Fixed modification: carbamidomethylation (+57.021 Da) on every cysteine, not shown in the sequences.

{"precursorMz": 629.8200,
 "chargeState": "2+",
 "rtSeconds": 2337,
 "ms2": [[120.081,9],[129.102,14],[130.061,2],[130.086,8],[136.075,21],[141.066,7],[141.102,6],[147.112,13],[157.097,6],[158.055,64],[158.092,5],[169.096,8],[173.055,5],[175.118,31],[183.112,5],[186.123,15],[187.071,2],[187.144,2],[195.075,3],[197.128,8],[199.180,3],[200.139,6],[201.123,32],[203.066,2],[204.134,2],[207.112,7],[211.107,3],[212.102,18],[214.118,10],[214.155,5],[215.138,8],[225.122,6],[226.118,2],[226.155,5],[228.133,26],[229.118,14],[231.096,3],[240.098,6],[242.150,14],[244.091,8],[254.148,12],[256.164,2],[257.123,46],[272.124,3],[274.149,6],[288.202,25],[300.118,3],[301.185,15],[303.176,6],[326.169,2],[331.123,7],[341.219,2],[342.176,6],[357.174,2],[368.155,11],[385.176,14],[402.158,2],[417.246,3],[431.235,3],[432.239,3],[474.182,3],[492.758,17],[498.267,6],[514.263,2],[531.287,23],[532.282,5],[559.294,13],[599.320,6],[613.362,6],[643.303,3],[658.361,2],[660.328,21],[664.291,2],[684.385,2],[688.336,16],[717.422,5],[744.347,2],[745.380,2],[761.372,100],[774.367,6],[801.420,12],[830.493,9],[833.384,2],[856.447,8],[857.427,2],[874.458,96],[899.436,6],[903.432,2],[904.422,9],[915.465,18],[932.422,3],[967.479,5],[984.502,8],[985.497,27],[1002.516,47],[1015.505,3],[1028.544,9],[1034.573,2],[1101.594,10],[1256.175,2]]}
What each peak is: 175.12 [y(1) +R], 288.20 [y(2) +I], 417.25 [y(3) +E], 531.29 [y(4) +N], 660.33 [y(5) +E], 761.37 [y(6) +T], 874.46 [y(7) +L], 1002.52 [y(8) +Q], 1101.59 [y(9) +V], 158.06 [b(1) +(+43.01)-N], 257.12 [b(2) +V], 385.18 [b(3) +Q], 498.27 [b(4) +L], 599.32 [b(5) +T], 158.09 [y(1)-NH3], 514.26 [y(4)-NH3], 643.30 [y(5)-NH3], 744.35 [y(6)-NH3], 856.45 [y(7)-H2O], 857.43 [y(7)-NH3], 984.50 [y(8)-H2O], 985.50 [y(8)-NH3], 492.76 [y(8)-H2O++], 240.10 [b(2)-NH3], 368.16 [b(3)-NH3], 130.06 [a(1)], 187.14 [internal LT-CO], 197.13 [internal LT-H2O], 200.14 [internal VQ-CO], 214.16 [internal QL-CO], 215.14 [internal LT], 228.13 [internal VQ], 231.10 [internal TE], 242.15 [internal QL], 244.09 [internal EN], 341.22 [internal VQL], 357.17 [internal NEI], 474.18 [internal TENE]
Shortlist:
1. (+43.01)-NVQLTENEIR: 99%
Modifications: carbamylation on the N-terminus
Calculated mass: 1257.6313 Da
Mass error: -4.7 ppm
Cleavages seen: 9 of 9
Precursor neutral mass: 1257.625 Da
Residues whose order the peaks leave open: none

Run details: Taxonomy: Homo sapiens. The sample: run type: fraction series; strain: HEK293; material: cells; dose: 1 mg peptide; fraction: 01. Digestion enzyme: trypsin. Precursor fragmentation: HCD.